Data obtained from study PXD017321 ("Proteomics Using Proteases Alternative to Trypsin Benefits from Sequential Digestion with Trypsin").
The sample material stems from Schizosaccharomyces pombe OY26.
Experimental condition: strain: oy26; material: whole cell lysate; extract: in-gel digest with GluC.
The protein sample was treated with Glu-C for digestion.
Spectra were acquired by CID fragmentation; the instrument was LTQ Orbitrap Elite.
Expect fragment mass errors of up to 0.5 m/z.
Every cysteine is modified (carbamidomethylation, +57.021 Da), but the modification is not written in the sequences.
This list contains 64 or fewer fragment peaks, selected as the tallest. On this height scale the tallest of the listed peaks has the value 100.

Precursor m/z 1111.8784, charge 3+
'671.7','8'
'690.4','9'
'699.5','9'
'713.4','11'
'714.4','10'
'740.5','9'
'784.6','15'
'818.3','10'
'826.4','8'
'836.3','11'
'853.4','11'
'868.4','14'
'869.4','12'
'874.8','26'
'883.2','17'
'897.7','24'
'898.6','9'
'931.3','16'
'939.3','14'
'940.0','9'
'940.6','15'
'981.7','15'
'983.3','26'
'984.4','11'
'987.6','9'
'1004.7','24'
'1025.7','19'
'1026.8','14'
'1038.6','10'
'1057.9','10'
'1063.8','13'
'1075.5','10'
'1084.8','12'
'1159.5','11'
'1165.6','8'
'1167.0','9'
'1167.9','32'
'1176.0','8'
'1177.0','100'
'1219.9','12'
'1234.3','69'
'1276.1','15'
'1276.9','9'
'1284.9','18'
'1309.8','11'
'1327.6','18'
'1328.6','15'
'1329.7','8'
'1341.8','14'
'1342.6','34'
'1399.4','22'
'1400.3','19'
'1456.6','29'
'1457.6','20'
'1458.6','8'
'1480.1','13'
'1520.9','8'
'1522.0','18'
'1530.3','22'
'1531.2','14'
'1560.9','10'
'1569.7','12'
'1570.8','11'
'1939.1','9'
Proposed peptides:
1. LTSAIKVALQNKEGPTLIECAIDTDDCTQE - very likely, 90%
Modifications: only the fixed ones; Elemental formula: C139H233N37O53S2; Calculated monoisotopic mass: 3332.6116 Da; Precursor error: +0.5 ppm; Share of listed intensity explained: 31%; Bonds covered: 12 of 29; Protein: Probable pyruvate decarboxylase Pdc101 (pdc101, Q92345); Taxon: Schizosaccharomyces pombe; Observed mass: 3332.613 Da
Explained peaks: [(868.4, "y7"), (983.3, "y8"), (1327.6, "y11"), (1456.6, "y12"), (1569.7, "y13"), (713.4, "b7"), (784.6, "b8"), (897.7, "b9"), (1025.7, "b10"), (826.4, "b16++"), (883.2, "b17++"), (940.0, "b18++"), (1341.8, "b25++"), (1399.4, "b26++"), (1520.9, "b28-H2O++"), (898.6, "b9 isotope"), (984.4, "y8 isotope"), (1026.8, "b10 isotope"), (1328.6, "y11 isotope"), (1457.6, "y12 isotope"), (1570.8, "y13 isotope")]